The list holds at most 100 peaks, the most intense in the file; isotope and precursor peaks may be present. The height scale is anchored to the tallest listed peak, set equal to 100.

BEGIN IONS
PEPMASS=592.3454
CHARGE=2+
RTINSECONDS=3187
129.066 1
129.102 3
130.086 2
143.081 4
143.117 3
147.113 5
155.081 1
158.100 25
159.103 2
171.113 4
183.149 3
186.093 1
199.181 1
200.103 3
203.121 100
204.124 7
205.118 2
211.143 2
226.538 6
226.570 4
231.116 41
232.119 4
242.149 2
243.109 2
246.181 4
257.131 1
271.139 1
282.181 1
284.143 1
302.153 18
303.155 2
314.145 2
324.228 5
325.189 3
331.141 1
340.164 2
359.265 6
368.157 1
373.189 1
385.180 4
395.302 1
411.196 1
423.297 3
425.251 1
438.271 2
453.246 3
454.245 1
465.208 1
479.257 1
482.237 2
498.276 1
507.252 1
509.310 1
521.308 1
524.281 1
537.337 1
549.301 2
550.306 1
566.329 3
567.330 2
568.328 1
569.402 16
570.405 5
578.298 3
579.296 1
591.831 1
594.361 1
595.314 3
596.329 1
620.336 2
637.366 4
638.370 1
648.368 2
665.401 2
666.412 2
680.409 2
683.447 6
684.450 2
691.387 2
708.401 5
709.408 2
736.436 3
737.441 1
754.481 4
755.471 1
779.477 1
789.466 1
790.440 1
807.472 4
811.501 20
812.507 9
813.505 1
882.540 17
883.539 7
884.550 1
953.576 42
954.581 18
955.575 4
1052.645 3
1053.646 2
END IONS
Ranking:
1. MVAAGANPILVK | 99%
Elemental formula: C53H94N14O14S
Monoisotopic mass: 1182.6795 Da
Mass error: -2.7 ppm
Share of listed intensity explained: 76%
Protein match: Chaperonin GroEL (groL, A0ABX5QTC8)
Taxon: Fervidobacterium changbaicum
Neutral mass: 1182.676 Da
Order not fixed by the main ion series: P8-I9
Peak labels:
mz,ion
147.113,y1
246.181,y2
359.265,y3
569.402,y5
683.447,y6
754.481,y7
811.501,y8
882.540,y9
953.576,y10
1052.645,y11
231.116,b2
302.153,b3
373.189,b4
129.102,y1-18
130.086,y1-17
284.143,b3-18
203.121,a2
129.066,int. AG
143.081,int. AA
143.117,int. VA-28
171.113,int. VA
183.149,int. PI-28
200.103,int. AAG
211.143,int. PI
242.149,int. VAA
243.109,int. GAN
271.139,int. AAGA
314.145,int. AGAN
324.228,int. PIL
325.189,int. NPI
340.164,int. GANP
423.297,int. PILV
438.271,int. NPIL
204.124,a2 M+1
232.119,b2 M+1
303.155,b3 M+1
570.405,y5 M+1
684.450,y6 M+1
812.507,y8 M+1
813.505,y8 M+2
883.539,y9 M+1
884.550,y9 M+2
954.581,y10 M+1
1053.646,y11 M+1

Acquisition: Sample: Fervidobacterium changbaicum. The peptides result from digestion with trypsin. MS instrument: Orbitrap Exploris 480.